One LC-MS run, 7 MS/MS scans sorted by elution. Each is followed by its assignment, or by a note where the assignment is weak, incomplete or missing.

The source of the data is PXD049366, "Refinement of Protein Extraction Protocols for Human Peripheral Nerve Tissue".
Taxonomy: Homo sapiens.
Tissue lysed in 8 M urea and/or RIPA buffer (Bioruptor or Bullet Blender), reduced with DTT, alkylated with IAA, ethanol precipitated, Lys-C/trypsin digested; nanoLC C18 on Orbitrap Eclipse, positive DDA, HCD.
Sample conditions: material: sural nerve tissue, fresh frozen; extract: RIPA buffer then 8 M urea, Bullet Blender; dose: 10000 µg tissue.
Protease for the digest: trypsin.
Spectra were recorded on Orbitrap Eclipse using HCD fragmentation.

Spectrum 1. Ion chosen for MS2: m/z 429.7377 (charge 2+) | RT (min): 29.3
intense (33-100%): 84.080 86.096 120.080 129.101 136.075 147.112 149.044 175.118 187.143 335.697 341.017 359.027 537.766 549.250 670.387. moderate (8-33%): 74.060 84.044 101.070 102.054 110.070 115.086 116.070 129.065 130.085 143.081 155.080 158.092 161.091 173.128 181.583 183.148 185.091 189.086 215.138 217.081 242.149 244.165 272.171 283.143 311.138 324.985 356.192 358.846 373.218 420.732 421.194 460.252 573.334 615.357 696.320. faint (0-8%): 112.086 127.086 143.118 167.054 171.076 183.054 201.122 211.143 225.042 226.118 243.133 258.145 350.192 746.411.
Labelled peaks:
175.118  y1 +R
373.218  y3 +PT
460.252  y4 +S
573.334  y5 +L
670.387  y6 +P
335.697  y6²⁺
189.086  b2 +ST
158.092  y1-NH3
356.192  y3-NH3
171.076  b2-H2O
161.091  a2
258.145  a3
420.732  precursor-H2O²⁺
74.060  imm(T)
86.096  imm(L/I)
112.086  imm(R-NH3)
Leading candidate: STPLSPTR
Match probability: 0.99
PTMs: none
Mass error: +0.2 ppm
Share of listed intensity explained: 28%
Backbone bonds with an ion: 5 of 7
Order not shown by the fragments: S1-T2, P6-T7

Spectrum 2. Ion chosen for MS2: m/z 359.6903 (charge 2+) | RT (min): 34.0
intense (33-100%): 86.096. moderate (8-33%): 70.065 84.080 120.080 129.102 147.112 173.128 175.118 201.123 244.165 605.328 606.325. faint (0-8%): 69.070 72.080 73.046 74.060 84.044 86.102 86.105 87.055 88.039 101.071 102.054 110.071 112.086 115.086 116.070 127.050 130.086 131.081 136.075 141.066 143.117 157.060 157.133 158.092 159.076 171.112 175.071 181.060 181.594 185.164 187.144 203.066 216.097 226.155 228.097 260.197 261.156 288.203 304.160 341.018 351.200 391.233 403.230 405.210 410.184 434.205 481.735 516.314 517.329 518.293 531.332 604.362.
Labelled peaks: none
Leading candidate: no peptide assigned

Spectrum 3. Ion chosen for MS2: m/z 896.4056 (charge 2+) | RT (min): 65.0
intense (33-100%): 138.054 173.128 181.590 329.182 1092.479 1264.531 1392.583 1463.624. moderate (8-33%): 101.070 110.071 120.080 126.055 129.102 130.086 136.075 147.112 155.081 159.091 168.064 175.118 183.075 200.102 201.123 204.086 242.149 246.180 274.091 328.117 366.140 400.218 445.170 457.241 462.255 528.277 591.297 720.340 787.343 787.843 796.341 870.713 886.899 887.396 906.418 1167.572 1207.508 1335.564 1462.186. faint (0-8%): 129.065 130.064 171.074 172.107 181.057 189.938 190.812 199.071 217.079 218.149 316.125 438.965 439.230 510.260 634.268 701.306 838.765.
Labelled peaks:
147.112  y1 +K
246.180  y2 +V
462.255  y4 +SE
591.297  y5 +E
720.340  y6 +E
906.418  y7 +W
1092.479  y9 +GE
1207.508  y10 +D
1264.531  y11 +G
1335.564  y12 +A
1392.583  y13 +G
1463.624  y14 +A
796.341  y15²⁺ +Q
201.123  b2 +SI
329.182  b3 +Q
400.218  b4 +A
457.241  b5 +G
528.277  b6 +A
129.102  y1-H2O
130.086  y1-NH3
787.343  y15-H2O²⁺
439.230  b5-H2O
510.260  b6-H2O
173.128  a2
887.396  precursor-H2O²⁺
129.065  internal AG
172.107  internal QA-CO
199.071  internal ES-H2O
200.102  internal QA
217.079  internal ES
242.149  internal IQ
445.170  internal EWE
101.070  imm(Q)
159.091  imm(W)
787.843  y15-H2O²⁺ isotope
Leading candidate: SIQAGAGDGEWEESEVK
Match probability: 0.99
PTMs: none
Mass error: +0.4 ppm
Share of listed intensity explained: 69%
Backbone bonds with an ion: 13 of 16
Order not shown by the fragments: S1-I2, G9-E10, S14-E15

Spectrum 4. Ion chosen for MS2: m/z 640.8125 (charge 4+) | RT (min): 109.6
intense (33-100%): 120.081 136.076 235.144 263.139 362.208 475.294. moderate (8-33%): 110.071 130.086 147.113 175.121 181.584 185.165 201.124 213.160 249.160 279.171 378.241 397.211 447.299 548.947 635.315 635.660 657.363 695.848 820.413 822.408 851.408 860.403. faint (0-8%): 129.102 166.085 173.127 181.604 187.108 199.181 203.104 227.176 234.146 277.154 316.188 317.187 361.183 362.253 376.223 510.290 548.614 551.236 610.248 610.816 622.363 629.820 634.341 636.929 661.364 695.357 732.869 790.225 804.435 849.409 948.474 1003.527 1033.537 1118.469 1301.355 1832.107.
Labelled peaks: none
Leading candidate: unassigned

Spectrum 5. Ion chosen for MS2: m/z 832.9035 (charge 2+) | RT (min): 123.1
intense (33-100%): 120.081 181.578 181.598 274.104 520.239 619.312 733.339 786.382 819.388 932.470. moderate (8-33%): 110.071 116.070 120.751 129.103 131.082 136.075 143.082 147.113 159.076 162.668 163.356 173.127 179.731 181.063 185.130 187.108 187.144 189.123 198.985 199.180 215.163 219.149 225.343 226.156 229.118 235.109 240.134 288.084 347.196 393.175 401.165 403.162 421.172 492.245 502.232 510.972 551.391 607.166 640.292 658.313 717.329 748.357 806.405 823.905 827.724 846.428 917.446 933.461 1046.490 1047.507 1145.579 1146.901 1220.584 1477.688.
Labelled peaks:
189.123  y2 +LG
347.196  y4 +GT
733.339  y8
846.428  y9 +I
917.446  y10 +A
1046.490  y11 +E
1145.579  y12 +V
159.076  b2 +SA
274.104  b3 +D
421.172  b4 +F
520.239  b5 +V
619.312  b6 +V
748.357  b7 +E
819.388  b8 +A
932.470  b9 +I
658.313  y7-H2O
403.162  b4-H2O
502.232  b5-H2O
131.082  a2
393.175  a4
492.245  a5
823.905  precursor-H2O²⁺
185.130  internal AI
229.118  internal VE
288.084  internal GDD
401.165  internal IGDD
120.081  imm(F)
Leading candidate: SADFVVEAIGDDVGTLG
Match probability: 0.99
PTMs: none
Mass error: -1.0 ppm
Share of listed intensity explained: 52%
Backbone bonds with an ion: 10 of 16
Order not shown by the fragments: S1-A2, G10-V13, G14-T15, L16-G17

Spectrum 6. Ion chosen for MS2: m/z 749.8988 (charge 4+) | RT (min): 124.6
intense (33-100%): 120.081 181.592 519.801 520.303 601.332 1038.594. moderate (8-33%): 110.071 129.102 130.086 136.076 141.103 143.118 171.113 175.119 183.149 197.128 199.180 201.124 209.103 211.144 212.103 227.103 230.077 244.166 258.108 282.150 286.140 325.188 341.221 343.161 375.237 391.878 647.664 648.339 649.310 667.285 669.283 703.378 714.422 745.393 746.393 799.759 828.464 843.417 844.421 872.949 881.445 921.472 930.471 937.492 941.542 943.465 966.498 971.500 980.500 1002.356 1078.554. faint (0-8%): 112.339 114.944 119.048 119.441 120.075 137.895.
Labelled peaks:
175.119  y1 +R
375.237  y3 +SL
601.332  y5 +PE
714.422  y6 +L
828.464  y7 +N
941.542  y8 +L
1038.594  y9 +P
519.801  y9²⁺
343.161  b3 +LN[Deamidated]N
980.500  b8
930.471  b16²⁺
201.124  a2
745.393  precursor-H2O⁴⁺
325.188  internal PLN
341.221  internal LNL
110.071  imm(H)
120.081  imm(F)
136.076  imm(Y)
520.303  y9²⁺ isotope
Leading candidate: LN[Deamidated]NLTFLYLDHNALESVPLNLPESLR
Match probability: 0.50
Other candidates: LNN[Deamidated]LTFLYLDHNALESVPLNLPESLR (0.30); LNNLTFLYLDHN[Deamidated]ALESVPLNLPESLR (0.05)
Same sequence; the site is what is uncertain.

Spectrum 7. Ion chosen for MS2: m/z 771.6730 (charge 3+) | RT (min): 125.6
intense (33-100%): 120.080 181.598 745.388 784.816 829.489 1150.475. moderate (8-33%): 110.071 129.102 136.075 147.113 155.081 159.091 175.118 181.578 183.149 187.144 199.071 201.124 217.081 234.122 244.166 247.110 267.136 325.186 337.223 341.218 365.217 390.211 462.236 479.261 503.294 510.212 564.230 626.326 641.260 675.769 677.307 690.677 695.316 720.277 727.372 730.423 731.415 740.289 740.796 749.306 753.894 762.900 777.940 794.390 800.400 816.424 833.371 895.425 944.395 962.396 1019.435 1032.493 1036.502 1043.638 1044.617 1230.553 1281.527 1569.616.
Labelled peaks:
267.136  y2 +FT
745.388  y7
816.424  y8 +A
1032.493  y10 +SE
720.277  b6
833.371  b7 +L
962.396  b8 +E
1019.435  b9 +G
1150.475  b10 +M
1281.527  b11 +M
727.372  y7-H2O
944.395  b8-H2O
325.186  internal PIN
365.217  internal PGPI
479.261  internal PGPIN
626.326  internal PGPINF
120.080  imm(F)
136.075  imm(Y)
Leading candidate: NPTDEYLEGMMSEAPGPINFT
Match probability: 0.90
PTMs: none
Mass error: -0.2 ppm
Share of listed intensity explained: 40%
Backbone bonds with an ion: 9 of 20
Order not shown by the fragments: N1-Y6, S12-E13, P15-N19, F20-T21